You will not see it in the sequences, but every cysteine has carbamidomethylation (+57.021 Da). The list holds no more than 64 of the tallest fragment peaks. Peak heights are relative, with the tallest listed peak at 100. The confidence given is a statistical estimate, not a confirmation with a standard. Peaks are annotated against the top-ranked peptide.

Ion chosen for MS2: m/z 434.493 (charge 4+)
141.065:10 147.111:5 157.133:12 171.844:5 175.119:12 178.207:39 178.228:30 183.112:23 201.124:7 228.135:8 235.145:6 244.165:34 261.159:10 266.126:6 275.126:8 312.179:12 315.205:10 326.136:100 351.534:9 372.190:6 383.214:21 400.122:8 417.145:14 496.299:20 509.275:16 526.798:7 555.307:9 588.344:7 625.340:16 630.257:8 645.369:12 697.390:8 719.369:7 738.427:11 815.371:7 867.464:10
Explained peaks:
mz,ion
175.12,y1
201.12,a2
312.18,y2
383.21,y3
496.30,y4
509.28,b5-H2O
555.31,y8(2+)
625.34,y5
697.39,y11(2+)
738.43,y6
867.46,y7
Top hit: EVLNAVK[GG]ELELAHR
Reliability: near certain, 99%
Could also be: none in contention
Formula: C75H127N23O24
Share of listed intensity explained: 27%
Bonds covered: 9 of 13
From protein: RNA polymerase-associated protein CTR9 homolog (CTR9, Q6PD62)
Protein's organism: Homo sapiens
Observed mass: 1733.943 Da
Order not fixed by the main ion series: E1-L3, N4-V6

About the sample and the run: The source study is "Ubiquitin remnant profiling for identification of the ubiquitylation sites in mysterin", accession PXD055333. The biological material was derived from Homo sapiens. Protease for the digest: trypsin. Run on Orbitrap Fusion Lumos, fragmented with HCD.